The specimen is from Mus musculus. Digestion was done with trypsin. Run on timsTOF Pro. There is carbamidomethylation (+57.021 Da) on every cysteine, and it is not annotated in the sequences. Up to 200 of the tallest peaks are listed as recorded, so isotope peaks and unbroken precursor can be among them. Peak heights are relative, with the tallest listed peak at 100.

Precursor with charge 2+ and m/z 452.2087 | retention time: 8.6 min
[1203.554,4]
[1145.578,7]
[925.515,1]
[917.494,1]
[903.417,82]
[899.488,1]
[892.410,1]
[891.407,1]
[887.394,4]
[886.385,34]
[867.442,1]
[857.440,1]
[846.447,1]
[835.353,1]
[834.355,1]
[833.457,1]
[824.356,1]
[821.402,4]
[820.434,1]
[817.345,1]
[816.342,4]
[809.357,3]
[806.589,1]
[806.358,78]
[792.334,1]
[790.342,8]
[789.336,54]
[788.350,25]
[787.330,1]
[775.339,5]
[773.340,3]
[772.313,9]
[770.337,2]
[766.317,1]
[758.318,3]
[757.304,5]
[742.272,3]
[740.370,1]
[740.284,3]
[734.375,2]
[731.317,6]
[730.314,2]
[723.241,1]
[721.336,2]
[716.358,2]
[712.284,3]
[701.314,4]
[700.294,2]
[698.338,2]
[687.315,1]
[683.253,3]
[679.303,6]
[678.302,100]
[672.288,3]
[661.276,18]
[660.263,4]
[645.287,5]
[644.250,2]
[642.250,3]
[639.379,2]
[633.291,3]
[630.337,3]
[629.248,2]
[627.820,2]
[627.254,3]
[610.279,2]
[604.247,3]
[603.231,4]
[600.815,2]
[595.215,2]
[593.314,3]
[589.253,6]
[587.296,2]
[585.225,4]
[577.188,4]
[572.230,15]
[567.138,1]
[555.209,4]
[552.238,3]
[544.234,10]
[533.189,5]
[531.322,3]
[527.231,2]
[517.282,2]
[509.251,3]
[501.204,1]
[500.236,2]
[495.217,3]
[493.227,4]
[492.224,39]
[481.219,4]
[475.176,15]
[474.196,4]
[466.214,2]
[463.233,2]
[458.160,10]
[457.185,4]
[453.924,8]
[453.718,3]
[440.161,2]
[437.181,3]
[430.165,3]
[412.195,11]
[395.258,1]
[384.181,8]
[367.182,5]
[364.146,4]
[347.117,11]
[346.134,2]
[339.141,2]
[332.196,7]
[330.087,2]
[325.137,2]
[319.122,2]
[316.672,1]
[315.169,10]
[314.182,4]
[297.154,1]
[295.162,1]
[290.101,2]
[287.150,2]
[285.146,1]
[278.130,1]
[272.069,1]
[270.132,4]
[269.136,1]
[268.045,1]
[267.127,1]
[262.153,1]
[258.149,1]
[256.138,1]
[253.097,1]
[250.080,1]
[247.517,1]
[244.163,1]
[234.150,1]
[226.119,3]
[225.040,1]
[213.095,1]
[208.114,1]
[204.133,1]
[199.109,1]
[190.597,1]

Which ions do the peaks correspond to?
678.302,y(5)
903.417,precursor
806.358,y(6)
789.336,y(6)-NH3
492.224,y(4)
661.276,y(5)-NH3
475.176,int QWC
572.230,b(4)
412.195,b(3)
347.117,int WC
315.169,y(3)-NH3
544.234,a(4)
790.342,y(6)-NH3 isotope
332.196,y(3)
679.303,y(5) isotope
757.304,b(6)
314.182,y(3)-H2O
603.231,int QWCQ
555.209,b(4)-NH3
493.227,y(4) isotope
672.288,a(5)
683.253,b(5)-NH3
740.284,b(6)-NH3
226.119,b(2)
700.294,b(5)
319.122,int WC-CO
204.133,y(2)

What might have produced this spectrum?
1. PQWCQGK - confident

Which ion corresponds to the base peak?
Peak at m/z 678.302, assigned y(5): the last 5 residues (WCQGK), charge 1+.

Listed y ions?
y2, y3, y4, y5 and y6.

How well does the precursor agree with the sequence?
Compared with the calculated m/z (452.2107), the error amounts to -4.5 ppm.